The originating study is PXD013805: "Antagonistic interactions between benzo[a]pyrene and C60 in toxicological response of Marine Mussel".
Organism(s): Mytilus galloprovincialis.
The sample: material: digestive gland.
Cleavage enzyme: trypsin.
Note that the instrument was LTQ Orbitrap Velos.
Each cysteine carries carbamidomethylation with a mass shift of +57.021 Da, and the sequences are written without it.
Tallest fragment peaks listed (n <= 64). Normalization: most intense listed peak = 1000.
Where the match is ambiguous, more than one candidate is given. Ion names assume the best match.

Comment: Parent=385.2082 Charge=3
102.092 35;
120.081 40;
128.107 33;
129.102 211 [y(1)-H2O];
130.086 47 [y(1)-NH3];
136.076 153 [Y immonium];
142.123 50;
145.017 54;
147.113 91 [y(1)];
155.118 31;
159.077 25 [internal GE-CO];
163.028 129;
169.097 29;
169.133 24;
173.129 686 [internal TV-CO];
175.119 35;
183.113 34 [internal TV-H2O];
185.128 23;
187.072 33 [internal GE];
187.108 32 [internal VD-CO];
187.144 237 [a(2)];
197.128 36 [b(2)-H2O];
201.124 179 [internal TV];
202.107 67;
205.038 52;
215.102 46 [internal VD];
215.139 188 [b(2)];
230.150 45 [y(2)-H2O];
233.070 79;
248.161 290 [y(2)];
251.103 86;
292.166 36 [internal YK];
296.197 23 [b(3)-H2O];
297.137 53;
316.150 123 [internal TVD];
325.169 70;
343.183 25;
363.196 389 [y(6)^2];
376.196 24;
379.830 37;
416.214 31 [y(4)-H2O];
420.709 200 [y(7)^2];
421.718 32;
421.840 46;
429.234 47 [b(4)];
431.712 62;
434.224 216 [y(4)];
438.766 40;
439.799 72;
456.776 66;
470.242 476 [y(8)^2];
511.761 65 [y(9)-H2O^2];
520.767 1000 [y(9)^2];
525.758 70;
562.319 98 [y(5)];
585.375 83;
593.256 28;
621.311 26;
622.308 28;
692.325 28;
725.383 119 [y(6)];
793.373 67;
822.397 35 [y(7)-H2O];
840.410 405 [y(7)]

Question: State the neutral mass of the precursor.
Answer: Neutral mass: 1152.603 Da; formula: (m/z − 1.00728) × 3.

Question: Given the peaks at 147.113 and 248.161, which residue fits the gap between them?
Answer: gap=101.048; residue=threonine (T); residue mass=101.048

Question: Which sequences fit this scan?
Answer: ITVDYKGETK (confidence 0.99)

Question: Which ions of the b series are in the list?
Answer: b2 and b4.

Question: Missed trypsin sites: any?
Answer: 1 found, after K6.

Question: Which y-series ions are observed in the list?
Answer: y1, y2, y4, y5, y6, y7, y8 and y9.

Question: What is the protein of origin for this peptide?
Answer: Heat shock cognate 71 (hsc71, Q3LF65), residues 104 to 113.